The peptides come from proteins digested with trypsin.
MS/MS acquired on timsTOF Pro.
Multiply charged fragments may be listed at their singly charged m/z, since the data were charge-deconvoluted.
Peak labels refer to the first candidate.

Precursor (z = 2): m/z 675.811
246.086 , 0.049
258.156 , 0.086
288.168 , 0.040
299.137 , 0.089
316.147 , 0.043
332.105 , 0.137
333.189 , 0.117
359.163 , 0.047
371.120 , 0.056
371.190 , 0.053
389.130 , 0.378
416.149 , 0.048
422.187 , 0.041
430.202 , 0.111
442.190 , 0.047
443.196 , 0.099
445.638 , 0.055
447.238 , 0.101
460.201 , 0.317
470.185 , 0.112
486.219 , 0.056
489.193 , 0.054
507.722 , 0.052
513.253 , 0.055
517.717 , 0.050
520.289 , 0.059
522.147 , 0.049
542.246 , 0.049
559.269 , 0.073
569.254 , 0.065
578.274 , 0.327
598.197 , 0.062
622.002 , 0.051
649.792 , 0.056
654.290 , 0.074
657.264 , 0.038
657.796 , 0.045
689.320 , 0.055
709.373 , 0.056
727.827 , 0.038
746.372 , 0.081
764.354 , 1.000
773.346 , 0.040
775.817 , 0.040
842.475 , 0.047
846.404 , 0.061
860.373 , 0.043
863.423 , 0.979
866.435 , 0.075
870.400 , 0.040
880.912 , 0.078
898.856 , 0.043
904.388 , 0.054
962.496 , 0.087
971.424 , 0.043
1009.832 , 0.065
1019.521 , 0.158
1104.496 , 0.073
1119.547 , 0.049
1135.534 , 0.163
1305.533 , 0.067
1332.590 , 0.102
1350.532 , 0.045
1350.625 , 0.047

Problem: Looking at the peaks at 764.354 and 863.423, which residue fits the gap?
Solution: That is a gap of 99.069, so it matches valine (V) (residue mass 99.068).

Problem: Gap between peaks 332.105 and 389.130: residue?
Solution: Measured gap 57.025 versus residue mass 57.021: a match to glycine (G).

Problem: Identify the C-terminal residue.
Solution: K, lysine.

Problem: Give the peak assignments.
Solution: y2 at 333.189 | y3 at 447.238 | y4 at 578.274 | y5 at 764.354 | y6 at 863.423 | y7 at 962.496 | y8 at 1019.521 | b3 at 332.105 | b4 at 389.130 | b7 at 773.346 | b8 at 904.388 | y6-17 at 846.404 | b4-18 at 371.120 | b5-18 at 470.185 | b6-18 at 569.254 | internal DGVV at 371.190

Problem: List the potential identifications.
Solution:
#1 TDDGVVWMNWK (confidence 99%)

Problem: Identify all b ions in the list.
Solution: b3, b4, b7 and b8.